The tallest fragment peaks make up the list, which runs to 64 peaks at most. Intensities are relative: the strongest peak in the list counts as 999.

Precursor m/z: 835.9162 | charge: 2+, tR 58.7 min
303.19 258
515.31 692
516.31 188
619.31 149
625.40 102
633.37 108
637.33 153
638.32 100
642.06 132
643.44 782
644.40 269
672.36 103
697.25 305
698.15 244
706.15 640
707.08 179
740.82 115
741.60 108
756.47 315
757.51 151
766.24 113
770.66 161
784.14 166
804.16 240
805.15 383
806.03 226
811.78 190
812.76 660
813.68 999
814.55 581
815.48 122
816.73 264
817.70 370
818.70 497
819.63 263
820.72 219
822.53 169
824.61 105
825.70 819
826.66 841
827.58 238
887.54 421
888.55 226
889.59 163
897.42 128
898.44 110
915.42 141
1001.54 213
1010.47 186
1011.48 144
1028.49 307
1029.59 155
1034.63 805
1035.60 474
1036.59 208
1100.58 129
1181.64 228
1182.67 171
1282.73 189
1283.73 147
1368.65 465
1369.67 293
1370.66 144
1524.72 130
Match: MEQTFFMIKPDGVK
P(correct): 0.99
Not ruled out: -
Elemental formula: C76H119N17O21S2 | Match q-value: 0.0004
Marked peaks:
303.19 258 y3
515.31 692 y5
516.31 188 y5 iso1
619.31 149 b5-H2O
625.40 102 y6-H2O
633.37 108 none
637.33 153 b5
638.32 100 none
642.06 132 y11++
643.44 782 y6
644.40 269 y6 iso1
672.36 103 none
697.25 305 none
698.15 244 none
706.15 640 y12++
707.08 179 none
740.82 115 none
741.60 108 none
756.47 315 y7
757.51 151 y7 iso1
766.24 113 none
770.66 161 y13++
784.14 166 none
804.16 240 none
805.15 383 none
806.03 226 none
811.78 190 none
812.76 660 none
813.68 999 none
814.55 581 none
815.48 122 none
816.73 264 none
817.70 370 none
818.70 497 none
819.63 263 none
820.72 219 none
822.53 169 none
824.61 105 none
825.70 819 none
826.66 841 p-H2O++
827.58 238 none
887.54 421 y8
888.55 226 y8 iso1
889.59 163 none
897.42 128 b7-H2O
898.44 110 none
915.42 141 b7
1001.54 213 none
1010.47 186 b8-H2O
1011.48 144 none
1028.49 307 b8
1029.59 155 b8 iso1
1034.63 805 y9
1035.60 474 y9 iso1
1036.59 208 none
1100.58 129 none
1181.64 228 y10
1182.67 171 y10 iso1
1282.73 189 y11
1283.73 147 y11 iso1
1368.65 465 b11
1369.67 293 b11 iso1
1370.66 144 none
1524.72 130 b13

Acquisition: Species listed for the study: Streptococcus agalactiae FSL S3-026 and Streptococcus dysgalactiae subsp. equisimilis SK1249. Proteins were cut into peptides with trypsin. Low-resolution MS/MS; allow 0.5 m/z on fragment masses.